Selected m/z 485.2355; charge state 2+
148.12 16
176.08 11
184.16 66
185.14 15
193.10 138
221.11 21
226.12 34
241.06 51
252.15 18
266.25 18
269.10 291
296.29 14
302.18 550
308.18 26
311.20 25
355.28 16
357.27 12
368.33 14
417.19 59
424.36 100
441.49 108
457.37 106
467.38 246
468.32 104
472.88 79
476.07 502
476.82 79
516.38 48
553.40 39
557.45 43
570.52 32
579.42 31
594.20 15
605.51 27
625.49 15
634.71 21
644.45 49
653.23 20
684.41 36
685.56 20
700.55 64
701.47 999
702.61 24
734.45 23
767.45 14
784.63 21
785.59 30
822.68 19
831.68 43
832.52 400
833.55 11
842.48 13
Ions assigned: {"y4": 516.38, "y5 +Q": 644.45, "y6 +G": 701.47, "y7 +M": 832.52, "b2 +HM": 269.10, "b5 +GQV": 553.40, "b3-H2O": 308.18, "b7-H2O": 767.45, "p-H2O(2+)": 476.07, "y6 13C": 702.61, "y7 13C": 833.55}
Best match: HMGQVMTR[Label:13C(6)15N(4)]
Est. probability: 0.99
Mods: a heavy SILAC label on R8
Theoretical neutral mass: 968.4560 Da
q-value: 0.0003
Source protein: Transcriptional regulatory protein WalR (walR, A6QD57)
Organism: Staphylococcus aureus
Neutral mass: 968.456 Da
Residues whose order the peaks leave open: M6-R8

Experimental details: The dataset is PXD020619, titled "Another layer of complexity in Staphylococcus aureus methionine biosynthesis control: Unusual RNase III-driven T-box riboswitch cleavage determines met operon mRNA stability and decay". organism=Staphylococcus aureus subsp. aureus str. Newman. The sample: strain: Newman; material: cells; medium: chemically defined medium without methionine; treatment: methionine addition after methionine deprivation; dose: 10 mM methionine. Cleaved with trypsin. Fragment m/z values are accurate only to about 0.5.